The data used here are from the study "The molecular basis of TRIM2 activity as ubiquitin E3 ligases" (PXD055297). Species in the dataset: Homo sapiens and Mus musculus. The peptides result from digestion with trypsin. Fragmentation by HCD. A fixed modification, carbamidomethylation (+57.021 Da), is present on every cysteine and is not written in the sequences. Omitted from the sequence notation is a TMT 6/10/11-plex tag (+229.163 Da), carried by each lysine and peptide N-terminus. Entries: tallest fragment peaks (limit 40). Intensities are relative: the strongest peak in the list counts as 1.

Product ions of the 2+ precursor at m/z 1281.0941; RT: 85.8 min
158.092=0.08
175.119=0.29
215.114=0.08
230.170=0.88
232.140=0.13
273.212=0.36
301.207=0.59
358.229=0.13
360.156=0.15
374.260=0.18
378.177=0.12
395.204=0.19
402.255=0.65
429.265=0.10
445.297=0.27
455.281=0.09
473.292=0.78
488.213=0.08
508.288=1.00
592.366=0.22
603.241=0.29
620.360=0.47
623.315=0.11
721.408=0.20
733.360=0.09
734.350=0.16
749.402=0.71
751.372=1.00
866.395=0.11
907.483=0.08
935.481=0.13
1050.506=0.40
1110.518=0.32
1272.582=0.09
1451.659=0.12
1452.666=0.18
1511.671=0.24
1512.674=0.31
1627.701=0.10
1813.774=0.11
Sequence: ATAFEWDTEGNPFDQDIYGR (prob. 99%)
Calculated monoisotopic mass: 2560.1709 Da; Precursor mass error: +1.1 ppm; Explained intensity: 96%; Backbone bonds with an ion: 15 of 19; Peptide ends: one end was not made by the enzyme; Order not fixed by the main ion series: T8-N11, P12-F13
Ion assignments: y_4 at 508.288 | y_6 at 751.372 | intact tag at 230.170 | b_3 at 473.292 | b_5 at 749.402 | b_2 at 402.255 | b_1 at 301.207 | b_4 at 620.360 | b_7 at 1050.506 | a_1 at 273.212 | y_9 at 1110.518 | y_13 isotope at 1512.674 | y_1 at 175.119 | internal PFDQD at 603.241 | a_3 at 445.297 | y_13 at 1511.671 | a_4 at 592.366 | a_5 at 721.408 | y_3 at 395.204 | a_2 at 374.260 | b_11 isotope at 1452.666 | y_6-NH3 at 734.350 | internal PFD at 360.156 | y_2 at 232.140 | b_6 at 935.481 | y_3-NH3 at 378.177 | b_11 at 1451.659 | y_5 at 623.315 | y_7 at 866.395 | prec-NH3^2+ at 1272.582 | b_3-H2O at 455.281 | y_6-H2O at 733.360 | a_6 at 907.483 | y_2-NH3 at 215.114 | y_1-NH3 at 158.092 | internal PFDQ at 488.213